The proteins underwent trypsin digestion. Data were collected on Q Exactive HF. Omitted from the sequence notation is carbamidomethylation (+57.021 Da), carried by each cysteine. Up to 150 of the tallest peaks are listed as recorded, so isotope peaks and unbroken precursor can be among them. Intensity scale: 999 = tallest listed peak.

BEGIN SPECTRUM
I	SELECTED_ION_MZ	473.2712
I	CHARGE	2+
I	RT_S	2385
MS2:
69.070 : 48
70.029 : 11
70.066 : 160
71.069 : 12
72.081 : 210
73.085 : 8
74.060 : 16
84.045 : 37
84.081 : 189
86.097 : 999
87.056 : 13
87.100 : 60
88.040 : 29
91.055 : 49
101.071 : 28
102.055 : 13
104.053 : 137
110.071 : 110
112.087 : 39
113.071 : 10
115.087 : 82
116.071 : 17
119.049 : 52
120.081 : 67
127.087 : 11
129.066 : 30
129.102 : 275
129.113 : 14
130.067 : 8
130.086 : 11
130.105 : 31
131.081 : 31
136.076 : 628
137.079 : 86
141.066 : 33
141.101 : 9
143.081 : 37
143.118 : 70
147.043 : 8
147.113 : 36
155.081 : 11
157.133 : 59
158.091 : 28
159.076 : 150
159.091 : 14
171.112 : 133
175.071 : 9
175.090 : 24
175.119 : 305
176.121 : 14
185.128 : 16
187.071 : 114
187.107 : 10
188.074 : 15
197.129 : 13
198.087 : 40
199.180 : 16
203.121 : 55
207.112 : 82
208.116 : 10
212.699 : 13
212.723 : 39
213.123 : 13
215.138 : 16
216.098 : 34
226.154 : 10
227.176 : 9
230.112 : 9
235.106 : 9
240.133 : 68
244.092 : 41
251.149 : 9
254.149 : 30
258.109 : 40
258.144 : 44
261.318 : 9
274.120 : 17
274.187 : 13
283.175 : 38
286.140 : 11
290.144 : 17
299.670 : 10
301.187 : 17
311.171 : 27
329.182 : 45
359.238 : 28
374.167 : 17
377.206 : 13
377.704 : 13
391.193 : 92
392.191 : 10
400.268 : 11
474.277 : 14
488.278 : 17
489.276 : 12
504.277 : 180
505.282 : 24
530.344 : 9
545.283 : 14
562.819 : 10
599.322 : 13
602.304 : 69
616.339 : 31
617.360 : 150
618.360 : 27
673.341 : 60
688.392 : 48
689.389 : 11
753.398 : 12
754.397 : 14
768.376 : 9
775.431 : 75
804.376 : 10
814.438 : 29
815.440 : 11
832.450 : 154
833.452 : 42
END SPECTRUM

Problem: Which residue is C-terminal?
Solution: Arginine, symbol R.

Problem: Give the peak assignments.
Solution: y1 +R (175.119), y2 +D (290.144), y3 +T (391.193), y4 +L (504.277), y5 +L (617.360), y6 +A (688.392), y7 +S (775.431), y8 +G (832.450), b2 +IG (171.112), b3 +S (258.144), b4 +A (329.182), y1-NH3 (158.091), y3-NH3 (374.167), y8-H2O (814.438), b3-H2O (240.133), b4-H2O (311.171), a2 (143.118), a4 (301.187), internal SA-CO (131.081), internal SA-H2O (141.066), internal AL-CO (157.133), internal SA (159.076), internal AL (185.128), internal LT-H2O (197.129), internal GSA-H2O (198.087), internal LL-CO (199.180), internal LT (215.138), internal GSA (216.098), internal LL (227.176), immonium T (74.060), immonium L/I (86.097), immonium D (88.040), immonium R-NH3 (112.087), immonium R (129.113), immonium L/I 13C (87.100), y1 13C (176.121), y4 13C (505.282), y5 13C (618.360), y6 13C (689.389), y8-H2O 13C (815.440), y8 13C (833.452)

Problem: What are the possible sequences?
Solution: IGSALLTDR (0.99)

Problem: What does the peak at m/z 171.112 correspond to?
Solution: m/z 171.112 represents b2, namely the first 2 residues (IG), charge 1+.